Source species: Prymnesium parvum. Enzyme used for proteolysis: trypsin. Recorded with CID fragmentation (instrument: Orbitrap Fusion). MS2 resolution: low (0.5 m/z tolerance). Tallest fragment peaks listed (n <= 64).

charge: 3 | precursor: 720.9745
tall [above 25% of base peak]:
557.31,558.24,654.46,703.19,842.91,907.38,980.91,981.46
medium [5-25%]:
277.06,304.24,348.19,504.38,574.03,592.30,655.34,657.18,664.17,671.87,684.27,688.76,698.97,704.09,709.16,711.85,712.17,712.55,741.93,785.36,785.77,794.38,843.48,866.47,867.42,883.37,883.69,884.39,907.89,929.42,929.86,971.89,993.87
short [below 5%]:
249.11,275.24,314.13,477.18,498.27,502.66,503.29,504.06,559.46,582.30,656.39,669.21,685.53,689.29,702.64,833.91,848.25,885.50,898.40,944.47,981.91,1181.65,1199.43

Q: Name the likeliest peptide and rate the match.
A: AEFEDSDSEFDKEKAEER 99%

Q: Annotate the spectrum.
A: 304.24 = y2, 504.38 = y4, 684.27 = y11++, 741.93 = y12++, 785.36 = y13++, 842.91 = y14++, 907.38 = y15++, 980.91 = y16++, 654.46 = y16+++, 348.19 = b3, 477.18 = b4, 592.30 = b5, 794.38 = b7, 929.42 = b16++, 993.87 = b17++

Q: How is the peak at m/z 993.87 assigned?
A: m/z 993.87 is b17++: the first 17 residues (AEFEDSDSEFDKEKAEE), charge 2+.

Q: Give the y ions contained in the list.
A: y2, y4, y11, y12, y13, y14, y15 and y16.

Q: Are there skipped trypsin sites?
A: Missed cleavage count: 2; located after K12 and K14.